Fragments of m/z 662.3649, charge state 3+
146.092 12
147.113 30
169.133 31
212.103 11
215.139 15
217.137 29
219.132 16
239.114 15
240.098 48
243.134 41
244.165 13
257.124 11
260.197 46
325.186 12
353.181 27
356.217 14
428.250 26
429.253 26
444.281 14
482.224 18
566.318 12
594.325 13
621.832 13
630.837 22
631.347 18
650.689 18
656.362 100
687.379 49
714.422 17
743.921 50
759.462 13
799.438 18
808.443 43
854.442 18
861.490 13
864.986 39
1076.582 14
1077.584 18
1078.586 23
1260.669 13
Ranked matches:
- QQLELLEEDKKELELK: 99%
Mods: none
Elemental formula: C87H149N21O31
Protein: Shootin-1 (SHTN1, A0MZ66)
Residues: 308-323
Protein's organism: Homo sapiens
Measured neutral mass: 1984.073 Da
Order not fixed by the main ion series: E8-D9, K11-E14
Peak annotations: precursor-H2O³⁺ = 656.362 | y12²⁺ = 743.921 | y11²⁺ = 687.379 | b2-NH3 = 240.098 | y2 = 260.197 | y13²⁺ = 808.443 | internal LE = 243.134 | y14²⁺ = 864.986 | y1 = 147.113 | b3-NH3 = 353.181 | y10²⁺ = 630.837 | b14-H2O²⁺ = 854.442 | y13-H2O²⁺ = 799.438 | b4-NH3 = 482.224 | internal LE-CO = 215.139 | b2-H2O = 239.114 | internal LEL = 356.217 | y7²⁺ = 444.281 | y10-H2O²⁺ = 621.832 | y10 = 1260.669 | y6 = 759.462 | b5-H2O = 594.325 | y9²⁺ = 566.318 | b2 = 257.124

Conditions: The study covers Homo sapiens and Mus musculus. Digestion enzyme: trypsin. Recorded on Q Exactive.